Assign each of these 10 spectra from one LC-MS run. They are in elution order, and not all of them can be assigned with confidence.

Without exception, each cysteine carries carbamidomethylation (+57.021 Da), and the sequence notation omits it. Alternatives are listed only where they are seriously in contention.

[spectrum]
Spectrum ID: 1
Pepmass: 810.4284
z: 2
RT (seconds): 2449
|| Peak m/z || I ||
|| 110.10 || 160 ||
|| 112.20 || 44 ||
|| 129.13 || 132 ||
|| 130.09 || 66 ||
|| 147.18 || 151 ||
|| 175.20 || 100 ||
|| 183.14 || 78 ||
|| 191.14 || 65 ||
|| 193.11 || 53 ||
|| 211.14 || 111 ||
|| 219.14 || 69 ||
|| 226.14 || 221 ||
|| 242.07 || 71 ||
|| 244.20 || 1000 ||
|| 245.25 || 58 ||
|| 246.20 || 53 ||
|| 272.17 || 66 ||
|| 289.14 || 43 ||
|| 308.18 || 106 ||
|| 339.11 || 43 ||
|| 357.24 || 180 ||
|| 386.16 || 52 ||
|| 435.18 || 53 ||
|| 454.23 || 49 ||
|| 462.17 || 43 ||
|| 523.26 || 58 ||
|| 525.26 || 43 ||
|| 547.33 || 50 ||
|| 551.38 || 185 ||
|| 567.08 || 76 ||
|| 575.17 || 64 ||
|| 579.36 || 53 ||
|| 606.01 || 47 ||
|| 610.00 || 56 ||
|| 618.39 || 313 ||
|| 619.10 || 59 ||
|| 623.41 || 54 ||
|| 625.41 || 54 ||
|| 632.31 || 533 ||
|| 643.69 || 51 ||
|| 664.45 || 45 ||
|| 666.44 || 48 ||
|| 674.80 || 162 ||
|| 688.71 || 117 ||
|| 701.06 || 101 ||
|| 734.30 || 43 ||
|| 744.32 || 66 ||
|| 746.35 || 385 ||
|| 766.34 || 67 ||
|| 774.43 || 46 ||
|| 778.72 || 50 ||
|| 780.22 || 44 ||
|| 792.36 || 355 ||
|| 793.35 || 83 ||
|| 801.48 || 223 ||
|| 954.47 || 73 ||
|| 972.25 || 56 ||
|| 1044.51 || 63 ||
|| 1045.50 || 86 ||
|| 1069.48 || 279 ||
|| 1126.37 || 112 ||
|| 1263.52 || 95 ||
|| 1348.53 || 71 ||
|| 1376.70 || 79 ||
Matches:
#1 IQEALRENN[Deamidated]GHLPK (99%)
Peak identities: immonium H at 110.10; y1-H2O at 129.13; y1 at 147.18; y2-H2O at 226.14; b2 at 242.07; y2 at 244.20; y3 at 357.24; y5 at 551.38; y11^2 at 625.41; b11^2 at 632.31; y6 at 666.44; p-H2O^2 at 801.48; b8 at 954.47; b9 at 1069.48; b11 at 1263.52; b12 at 1376.70

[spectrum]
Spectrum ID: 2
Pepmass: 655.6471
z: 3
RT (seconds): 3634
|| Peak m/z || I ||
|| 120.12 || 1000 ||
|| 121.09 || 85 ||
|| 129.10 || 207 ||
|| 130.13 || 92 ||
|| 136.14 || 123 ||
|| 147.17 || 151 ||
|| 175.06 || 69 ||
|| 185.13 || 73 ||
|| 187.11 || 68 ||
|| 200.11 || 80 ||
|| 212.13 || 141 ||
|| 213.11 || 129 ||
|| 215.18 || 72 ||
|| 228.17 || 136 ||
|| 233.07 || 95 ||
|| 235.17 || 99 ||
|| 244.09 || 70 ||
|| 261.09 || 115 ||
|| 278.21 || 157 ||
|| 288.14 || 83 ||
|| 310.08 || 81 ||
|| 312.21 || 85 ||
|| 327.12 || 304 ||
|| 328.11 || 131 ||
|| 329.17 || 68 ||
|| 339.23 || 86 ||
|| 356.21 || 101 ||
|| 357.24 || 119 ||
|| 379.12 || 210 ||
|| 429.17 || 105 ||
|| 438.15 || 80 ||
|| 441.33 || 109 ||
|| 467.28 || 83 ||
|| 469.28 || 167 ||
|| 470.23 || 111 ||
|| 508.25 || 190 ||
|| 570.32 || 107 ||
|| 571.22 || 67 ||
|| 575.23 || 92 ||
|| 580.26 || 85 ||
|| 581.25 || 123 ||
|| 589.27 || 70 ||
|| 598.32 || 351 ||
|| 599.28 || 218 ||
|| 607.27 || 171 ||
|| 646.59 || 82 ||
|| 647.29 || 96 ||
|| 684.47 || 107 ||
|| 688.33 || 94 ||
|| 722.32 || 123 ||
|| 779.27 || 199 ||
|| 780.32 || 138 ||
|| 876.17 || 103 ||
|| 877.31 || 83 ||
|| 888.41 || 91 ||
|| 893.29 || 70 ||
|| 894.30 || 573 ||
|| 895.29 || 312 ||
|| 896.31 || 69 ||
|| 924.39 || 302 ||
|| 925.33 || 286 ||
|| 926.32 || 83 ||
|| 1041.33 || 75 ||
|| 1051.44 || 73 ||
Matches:
#1 KLNIEPNDFN[Deamidated]GDVETMK (95%)
Peak identities: immonium F at 120.12; y1-H2O at 129.10; y1 at 147.17; b4^2 at 235.17; y2-NH3 at 261.09; y2 at 278.21; b3 at 356.21; y3 at 379.12; a4 at 441.33; b4 at 469.28; y4 at 508.25; b5-H2O at 580.26; b5-NH3 at 581.25; y5-H2O at 589.27; b5 at 598.32; y5 at 607.27; y12^2 at 684.47; y6 at 722.32; y7 at 779.27; y8 at 894.30; y8 M+1 at 895.29; b8 at 924.39; y9 at 1041.33

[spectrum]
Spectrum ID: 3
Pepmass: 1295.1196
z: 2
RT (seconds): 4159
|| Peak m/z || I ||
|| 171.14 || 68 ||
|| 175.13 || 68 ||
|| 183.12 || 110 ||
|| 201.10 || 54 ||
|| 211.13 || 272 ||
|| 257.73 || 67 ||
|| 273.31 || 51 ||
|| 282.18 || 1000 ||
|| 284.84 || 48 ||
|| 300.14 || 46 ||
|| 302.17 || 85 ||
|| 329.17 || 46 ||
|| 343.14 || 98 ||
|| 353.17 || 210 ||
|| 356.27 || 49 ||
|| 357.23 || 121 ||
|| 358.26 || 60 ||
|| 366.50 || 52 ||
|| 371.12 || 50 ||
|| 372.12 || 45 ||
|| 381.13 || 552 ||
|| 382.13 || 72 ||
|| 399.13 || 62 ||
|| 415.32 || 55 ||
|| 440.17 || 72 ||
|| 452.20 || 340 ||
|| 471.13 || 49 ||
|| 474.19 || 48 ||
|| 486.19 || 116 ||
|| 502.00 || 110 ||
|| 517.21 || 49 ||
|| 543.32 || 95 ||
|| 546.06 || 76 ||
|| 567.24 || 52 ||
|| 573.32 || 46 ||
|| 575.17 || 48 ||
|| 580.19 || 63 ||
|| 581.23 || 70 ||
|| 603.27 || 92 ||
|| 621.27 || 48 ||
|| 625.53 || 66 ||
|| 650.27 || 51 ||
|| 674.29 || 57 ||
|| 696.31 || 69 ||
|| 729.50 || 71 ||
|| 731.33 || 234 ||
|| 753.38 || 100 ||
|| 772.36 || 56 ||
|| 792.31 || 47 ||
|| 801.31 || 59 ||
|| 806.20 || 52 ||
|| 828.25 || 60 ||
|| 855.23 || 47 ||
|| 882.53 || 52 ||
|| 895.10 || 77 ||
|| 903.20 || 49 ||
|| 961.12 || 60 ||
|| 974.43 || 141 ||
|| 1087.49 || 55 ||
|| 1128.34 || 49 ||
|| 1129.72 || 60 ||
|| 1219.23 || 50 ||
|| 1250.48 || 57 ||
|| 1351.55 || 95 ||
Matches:
#1 [Delta:H(2)C(2)]-IAAVAEDGEPCVTYIGADGAGHYVK (90%)
Peak identities: a2 at 183.12; b2 at 211.13; b3 at 282.18; a4 at 353.17; b4 at 381.13; b4 M+1 at 382.13; b5 at 452.20; b6 at 581.23; y5 at 603.27; y6 at 674.29; b7 at 696.31; y7 at 731.33; b8 at 753.38; y8-H2O at 828.25; y10 at 974.43; y11 at 1087.49; y12 at 1250.48; y13 at 1351.55

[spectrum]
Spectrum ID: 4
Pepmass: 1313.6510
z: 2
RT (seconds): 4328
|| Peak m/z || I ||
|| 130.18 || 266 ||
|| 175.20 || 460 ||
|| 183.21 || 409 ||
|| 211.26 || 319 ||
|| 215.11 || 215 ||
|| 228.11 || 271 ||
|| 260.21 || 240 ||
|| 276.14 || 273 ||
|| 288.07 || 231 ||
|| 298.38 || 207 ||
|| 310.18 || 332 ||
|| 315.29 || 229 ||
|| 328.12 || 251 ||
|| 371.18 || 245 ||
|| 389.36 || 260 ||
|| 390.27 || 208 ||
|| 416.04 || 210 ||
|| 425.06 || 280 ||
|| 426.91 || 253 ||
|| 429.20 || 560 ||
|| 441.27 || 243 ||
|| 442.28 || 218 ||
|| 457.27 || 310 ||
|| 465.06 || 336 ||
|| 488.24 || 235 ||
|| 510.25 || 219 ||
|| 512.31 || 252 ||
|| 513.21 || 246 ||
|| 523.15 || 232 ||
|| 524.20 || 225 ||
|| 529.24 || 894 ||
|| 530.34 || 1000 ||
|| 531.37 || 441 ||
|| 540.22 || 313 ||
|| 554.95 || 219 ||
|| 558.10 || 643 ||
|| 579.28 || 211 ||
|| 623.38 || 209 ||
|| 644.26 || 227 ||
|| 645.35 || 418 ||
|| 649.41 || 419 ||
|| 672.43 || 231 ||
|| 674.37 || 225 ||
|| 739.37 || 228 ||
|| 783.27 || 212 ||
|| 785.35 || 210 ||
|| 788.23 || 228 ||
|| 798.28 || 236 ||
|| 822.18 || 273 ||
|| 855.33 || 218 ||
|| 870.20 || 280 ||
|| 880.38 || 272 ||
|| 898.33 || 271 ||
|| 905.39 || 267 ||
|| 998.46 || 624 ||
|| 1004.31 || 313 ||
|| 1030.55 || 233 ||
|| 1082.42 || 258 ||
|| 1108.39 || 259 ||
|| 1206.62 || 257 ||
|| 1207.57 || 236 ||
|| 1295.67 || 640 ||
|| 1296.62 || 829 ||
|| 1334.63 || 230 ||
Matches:
#1 RQFSSLQMEVQPLSQENYAELK picked at isotope +1 (40%)
#2 RQFSSLQMEVQPLSQEN[Deamidated]YAELK (10%)
#3 other (50%)
Peak identities (best match): y1-NH3 at 130.18; y2 at 260.21; y3-H2O at 371.18; y3 at 389.36; y5 at 623.38; b10 at 1206.62; b10 M+1 at 1207.57; b11 at 1334.63

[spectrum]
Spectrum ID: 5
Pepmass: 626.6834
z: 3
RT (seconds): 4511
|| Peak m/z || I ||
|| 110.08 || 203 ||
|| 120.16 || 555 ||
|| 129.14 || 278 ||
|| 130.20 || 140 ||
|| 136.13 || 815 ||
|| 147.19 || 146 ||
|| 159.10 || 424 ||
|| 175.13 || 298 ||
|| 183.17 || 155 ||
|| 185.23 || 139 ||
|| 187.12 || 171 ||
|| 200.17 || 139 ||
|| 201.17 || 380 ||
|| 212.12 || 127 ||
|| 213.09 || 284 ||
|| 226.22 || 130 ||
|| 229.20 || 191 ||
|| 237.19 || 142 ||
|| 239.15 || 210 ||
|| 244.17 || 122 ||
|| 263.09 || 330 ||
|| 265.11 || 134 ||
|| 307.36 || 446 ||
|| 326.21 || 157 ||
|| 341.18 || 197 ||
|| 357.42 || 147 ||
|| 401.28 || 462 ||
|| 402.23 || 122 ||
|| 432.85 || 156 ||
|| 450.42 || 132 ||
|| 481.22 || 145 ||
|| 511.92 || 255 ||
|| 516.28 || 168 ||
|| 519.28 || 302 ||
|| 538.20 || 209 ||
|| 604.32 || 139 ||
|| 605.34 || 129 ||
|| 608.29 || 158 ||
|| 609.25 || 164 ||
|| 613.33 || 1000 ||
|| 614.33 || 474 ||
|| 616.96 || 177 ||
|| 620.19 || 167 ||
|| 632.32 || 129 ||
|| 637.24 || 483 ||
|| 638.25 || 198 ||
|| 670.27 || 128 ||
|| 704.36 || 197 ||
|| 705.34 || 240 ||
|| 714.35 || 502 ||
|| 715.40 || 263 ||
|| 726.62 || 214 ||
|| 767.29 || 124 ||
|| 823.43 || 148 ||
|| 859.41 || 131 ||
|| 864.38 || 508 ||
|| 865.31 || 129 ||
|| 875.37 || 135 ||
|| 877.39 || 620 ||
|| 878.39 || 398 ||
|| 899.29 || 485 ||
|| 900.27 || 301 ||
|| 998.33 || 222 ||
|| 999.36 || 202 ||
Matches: unidentified

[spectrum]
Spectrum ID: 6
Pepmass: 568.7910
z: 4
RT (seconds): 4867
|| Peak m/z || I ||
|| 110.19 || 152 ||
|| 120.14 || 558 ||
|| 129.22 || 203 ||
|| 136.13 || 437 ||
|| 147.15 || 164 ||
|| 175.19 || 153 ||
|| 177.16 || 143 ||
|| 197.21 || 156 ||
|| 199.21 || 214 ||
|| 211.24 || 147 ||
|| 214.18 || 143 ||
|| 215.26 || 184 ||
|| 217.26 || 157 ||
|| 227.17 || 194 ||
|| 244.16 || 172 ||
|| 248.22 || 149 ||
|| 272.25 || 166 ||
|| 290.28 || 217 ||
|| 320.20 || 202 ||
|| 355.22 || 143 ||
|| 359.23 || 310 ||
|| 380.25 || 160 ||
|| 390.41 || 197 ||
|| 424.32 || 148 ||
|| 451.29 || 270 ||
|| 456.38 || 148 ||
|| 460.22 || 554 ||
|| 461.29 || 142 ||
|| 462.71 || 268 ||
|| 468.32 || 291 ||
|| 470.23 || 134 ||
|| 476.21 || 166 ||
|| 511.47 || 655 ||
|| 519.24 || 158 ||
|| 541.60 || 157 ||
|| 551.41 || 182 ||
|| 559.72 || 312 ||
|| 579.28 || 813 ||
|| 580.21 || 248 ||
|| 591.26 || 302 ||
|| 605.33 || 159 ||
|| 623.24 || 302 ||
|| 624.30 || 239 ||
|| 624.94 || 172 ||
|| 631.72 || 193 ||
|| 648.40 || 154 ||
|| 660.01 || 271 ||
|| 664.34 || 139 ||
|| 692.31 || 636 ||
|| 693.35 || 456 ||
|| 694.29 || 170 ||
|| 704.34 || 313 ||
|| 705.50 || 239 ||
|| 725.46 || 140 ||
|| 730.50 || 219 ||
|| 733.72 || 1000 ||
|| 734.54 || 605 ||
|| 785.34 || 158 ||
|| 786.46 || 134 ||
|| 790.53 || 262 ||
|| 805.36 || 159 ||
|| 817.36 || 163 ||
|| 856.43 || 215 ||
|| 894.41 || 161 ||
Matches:
#1 HELAQLLGFENYAHESLATK picked at isotope +1 (99%)
Peak identities: immonium F at 120.14; immonium Y at 136.13; y1 at 147.15; y2 at 248.22; b5^2 at 290.28; b3 at 380.25; b4 at 451.29; y5 at 519.24; b5 at 579.28; b5 M+1 at 580.21; y11^2 or y17^3 at 631.72; y6 at 648.40; b6 at 692.31; y13^2 at 733.72; y7 at 785.34; y14^2 at 790.53; b7 at 805.36; y8 at 856.43

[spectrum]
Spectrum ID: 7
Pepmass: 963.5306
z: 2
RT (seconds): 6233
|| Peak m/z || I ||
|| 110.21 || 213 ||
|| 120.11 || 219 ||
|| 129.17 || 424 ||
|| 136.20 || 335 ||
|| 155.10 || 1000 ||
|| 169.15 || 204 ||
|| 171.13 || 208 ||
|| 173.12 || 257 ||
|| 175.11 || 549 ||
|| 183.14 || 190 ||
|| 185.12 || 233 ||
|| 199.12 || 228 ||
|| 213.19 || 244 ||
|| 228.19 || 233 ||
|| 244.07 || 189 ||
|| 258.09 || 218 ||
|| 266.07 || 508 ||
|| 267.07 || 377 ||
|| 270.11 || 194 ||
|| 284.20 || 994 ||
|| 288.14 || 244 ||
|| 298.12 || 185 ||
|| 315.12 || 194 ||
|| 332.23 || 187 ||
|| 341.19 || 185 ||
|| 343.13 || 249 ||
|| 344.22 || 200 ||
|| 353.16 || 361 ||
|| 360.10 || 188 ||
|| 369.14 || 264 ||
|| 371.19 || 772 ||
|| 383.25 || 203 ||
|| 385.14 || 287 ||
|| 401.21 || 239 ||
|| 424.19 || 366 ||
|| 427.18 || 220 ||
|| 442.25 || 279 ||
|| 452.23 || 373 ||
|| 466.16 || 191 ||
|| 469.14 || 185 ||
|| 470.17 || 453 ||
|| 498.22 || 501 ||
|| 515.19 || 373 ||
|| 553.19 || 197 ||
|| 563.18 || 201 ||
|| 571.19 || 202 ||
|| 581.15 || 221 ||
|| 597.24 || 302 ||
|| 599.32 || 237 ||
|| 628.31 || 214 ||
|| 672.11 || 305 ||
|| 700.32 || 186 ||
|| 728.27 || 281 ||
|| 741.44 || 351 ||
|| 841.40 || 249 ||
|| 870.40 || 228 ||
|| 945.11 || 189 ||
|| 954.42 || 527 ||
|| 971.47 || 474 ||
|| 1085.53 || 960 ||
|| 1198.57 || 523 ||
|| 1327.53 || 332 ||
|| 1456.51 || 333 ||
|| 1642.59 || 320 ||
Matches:
#1 [Delta:H(2)C(2)]-EKSVEELNTELLNLLR (90%)
Peak identities: y1 at 175.11; b2-H2O at 266.07; y2-H2O at 270.11; b2 at 284.20; y2 at 288.14; a3 at 343.13; b3-H2O at 353.16; b3 at 371.19; y3-H2O at 383.25; y3 at 401.21; a4 at 442.25; b4-H2O at 452.23; b4 at 470.17; y4 at 515.19; a5 at 571.19; b5-H2O at 581.15; b5 at 599.32; y5 at 628.31; a6 at 700.32; b6 at 728.27; y6 at 741.44; b7 at 841.40; y7 at 870.40; p-H2O^2 at 954.42; y8 at 971.47; y9 at 1085.53; y10 at 1198.57; y11 at 1327.53; y12 at 1456.51; y14 at 1642.59

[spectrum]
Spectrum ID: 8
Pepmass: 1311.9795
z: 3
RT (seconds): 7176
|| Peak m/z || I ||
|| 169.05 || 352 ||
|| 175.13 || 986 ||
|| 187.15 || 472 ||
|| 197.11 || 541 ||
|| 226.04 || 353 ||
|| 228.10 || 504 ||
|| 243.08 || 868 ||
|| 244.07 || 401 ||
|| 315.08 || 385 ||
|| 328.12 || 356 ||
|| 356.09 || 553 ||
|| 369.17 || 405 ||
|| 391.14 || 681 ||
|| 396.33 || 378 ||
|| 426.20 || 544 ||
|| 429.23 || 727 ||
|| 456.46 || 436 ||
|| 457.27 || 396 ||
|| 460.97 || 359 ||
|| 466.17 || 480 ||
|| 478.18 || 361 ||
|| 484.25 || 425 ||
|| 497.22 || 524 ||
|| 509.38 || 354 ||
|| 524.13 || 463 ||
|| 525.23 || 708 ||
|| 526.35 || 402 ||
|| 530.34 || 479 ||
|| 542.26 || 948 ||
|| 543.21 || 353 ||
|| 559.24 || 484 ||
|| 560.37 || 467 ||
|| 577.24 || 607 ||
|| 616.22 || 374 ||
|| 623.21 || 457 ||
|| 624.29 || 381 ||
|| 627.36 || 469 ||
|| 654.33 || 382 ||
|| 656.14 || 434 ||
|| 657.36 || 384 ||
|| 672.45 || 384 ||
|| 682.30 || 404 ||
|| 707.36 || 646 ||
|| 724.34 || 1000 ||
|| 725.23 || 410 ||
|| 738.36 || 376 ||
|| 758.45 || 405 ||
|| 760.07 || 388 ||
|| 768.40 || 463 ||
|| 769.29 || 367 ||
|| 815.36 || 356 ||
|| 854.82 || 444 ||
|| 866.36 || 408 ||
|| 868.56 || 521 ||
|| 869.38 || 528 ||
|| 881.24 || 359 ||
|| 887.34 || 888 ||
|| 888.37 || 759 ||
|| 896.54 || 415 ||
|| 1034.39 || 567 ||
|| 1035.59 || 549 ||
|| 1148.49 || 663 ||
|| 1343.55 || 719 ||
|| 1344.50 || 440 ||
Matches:
#1 SVQNIVNINESNLQQTLEQSM[Oxidation]TTPVLFYFWSER picked at isotope +2 (85%)
#2 other (15%)
Peak identities: y1 at 175.13; b2 at 187.15; b3 at 315.08; y3 at 391.14; b4 at 429.23; b5 at 542.26; b5 M+1 at 543.21; y4 at 577.24; y5 at 724.34; y5 M+1 at 725.23; y6 at 887.34; y7 at 1034.39; y10 or b24^2 at 1343.55

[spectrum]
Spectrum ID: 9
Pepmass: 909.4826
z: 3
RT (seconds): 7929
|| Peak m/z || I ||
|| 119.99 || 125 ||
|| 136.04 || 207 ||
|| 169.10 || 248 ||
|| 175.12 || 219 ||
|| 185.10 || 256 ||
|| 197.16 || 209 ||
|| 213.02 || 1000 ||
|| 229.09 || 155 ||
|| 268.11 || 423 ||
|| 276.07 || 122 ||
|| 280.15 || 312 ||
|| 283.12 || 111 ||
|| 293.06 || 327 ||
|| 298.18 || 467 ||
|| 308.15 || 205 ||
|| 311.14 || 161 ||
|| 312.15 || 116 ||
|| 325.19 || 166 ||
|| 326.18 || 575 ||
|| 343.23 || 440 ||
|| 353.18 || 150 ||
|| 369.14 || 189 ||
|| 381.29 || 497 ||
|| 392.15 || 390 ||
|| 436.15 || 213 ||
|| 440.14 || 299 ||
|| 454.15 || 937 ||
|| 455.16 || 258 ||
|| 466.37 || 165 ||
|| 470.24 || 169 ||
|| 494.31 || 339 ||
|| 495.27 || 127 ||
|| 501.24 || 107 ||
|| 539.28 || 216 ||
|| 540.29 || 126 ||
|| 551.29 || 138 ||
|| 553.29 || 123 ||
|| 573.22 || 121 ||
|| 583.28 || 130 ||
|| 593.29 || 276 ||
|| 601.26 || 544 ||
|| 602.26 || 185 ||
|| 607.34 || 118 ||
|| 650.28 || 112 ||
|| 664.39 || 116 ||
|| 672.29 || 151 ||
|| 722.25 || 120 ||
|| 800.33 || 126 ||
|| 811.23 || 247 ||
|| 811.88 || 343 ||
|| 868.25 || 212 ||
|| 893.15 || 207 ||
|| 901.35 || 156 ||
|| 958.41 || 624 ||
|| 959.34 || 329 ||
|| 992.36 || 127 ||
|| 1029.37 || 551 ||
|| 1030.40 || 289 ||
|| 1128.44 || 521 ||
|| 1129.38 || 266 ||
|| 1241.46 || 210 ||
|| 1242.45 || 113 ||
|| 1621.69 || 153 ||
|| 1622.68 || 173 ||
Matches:
#1 [Delta:H(2)C(2)]-EGLQFYEVIPVALIVAGTQMATGHR (90%)
Peak identities: immonium F at 119.99; immonium Y at 136.04; y1 at 175.12; a2 or y3^2 at 185.10; b2 at 213.02; a3 at 298.18; b3-H2O at 308.15; y2 at 312.15; b3 at 326.18; y3 at 369.14; b4-H2O at 436.15; b4 at 454.15; b4 M+1 at 455.16; y4 at 470.24; b9^2 at 553.29; a5 or y17-H2O^3 at 573.22; b5-H2O at 583.28; b5 at 601.26; b5 M+1 at 602.26; y6 at 672.29; y7 at 800.33; y16^2 at 811.88; y17^2 at 868.25; y8 at 901.35; y9 at 958.41; y9 M+1 at 959.34; b8 at 992.36; y10 at 1029.37; y10 M+1 at 1030.40; y11 at 1128.44; y11 M+1 at 1129.38; y12 at 1241.46; y12 M+1 at 1242.45; y16 at 1621.69; y16 M+1 at 1622.68

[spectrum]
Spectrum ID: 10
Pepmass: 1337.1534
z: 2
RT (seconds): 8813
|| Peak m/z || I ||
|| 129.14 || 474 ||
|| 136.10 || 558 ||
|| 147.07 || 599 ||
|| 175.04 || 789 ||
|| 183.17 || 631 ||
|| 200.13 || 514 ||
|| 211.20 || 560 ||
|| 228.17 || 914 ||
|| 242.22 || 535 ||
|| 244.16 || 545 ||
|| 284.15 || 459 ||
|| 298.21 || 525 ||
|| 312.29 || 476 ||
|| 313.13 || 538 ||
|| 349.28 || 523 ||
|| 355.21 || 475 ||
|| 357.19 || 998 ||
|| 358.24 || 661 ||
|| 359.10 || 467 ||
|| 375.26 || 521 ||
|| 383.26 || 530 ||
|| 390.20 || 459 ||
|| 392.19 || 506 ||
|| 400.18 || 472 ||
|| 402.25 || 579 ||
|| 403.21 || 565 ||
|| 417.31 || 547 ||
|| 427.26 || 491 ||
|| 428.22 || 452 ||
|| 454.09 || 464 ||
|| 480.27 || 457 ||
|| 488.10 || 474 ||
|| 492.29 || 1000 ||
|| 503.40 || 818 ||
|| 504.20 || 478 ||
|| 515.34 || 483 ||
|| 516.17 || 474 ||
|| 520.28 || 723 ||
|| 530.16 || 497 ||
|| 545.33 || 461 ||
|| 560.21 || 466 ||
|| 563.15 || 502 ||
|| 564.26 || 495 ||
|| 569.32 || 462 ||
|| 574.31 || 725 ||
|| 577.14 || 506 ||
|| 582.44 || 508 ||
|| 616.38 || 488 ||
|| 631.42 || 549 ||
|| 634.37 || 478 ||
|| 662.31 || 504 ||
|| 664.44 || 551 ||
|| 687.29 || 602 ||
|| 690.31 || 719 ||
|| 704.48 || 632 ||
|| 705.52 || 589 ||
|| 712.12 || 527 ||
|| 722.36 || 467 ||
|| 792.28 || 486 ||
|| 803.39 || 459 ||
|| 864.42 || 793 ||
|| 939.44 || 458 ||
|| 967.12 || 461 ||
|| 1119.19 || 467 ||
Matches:
#1 VQEYVANYINADWIESLTATSER picked at isotope +1 (45%)
#2 VQEYVANYVNAEWIESLTATSER picked at isotope +1 (30%)
#3 other (25%)
Peak identities (best match): immonium Y at 136.10; y1 at 175.04; a2 at 200.13; b2 at 228.17; b3 at 357.19; y4 at 492.29; b4 at 520.28; y5 at 563.15; y6 at 664.44; b6 at 690.31; y12^2 at 704.48; y8 at 864.42

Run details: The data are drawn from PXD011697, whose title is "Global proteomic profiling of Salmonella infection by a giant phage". The biological material was derived from Salmonella phage SPN3US. The sample: material: cells; medium: M9CA medium with glucose. Protein cleavage by trypsin. Mass spectrometer: Orbitrap Fusion Lumos. Fragment m/z values are accurate only to about 0.5.